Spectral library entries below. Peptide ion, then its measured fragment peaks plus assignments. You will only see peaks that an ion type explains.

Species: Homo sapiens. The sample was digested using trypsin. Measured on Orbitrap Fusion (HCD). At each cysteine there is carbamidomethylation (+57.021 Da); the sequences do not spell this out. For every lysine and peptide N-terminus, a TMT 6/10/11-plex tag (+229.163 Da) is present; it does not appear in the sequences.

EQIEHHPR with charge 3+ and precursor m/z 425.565
158.092	10	y1-NH3
175.119	53	y1
205.119	17	y3(2+)
230.170	53	tag ion
255.145	16	y2-NH3
272.171	82	y2
273.647	13	y4(2+)
331.219	9	a1
359.210	37	b1
392.205	9	y3-NH3
409.228	39	y3
459.275	15	a2
487.271	100	b2
546.291	35	y4
572.360	19	a3
600.349	32	b3
701.404	9	a4
729.396	37	b4
866.460	7	b5
Conf.: 99%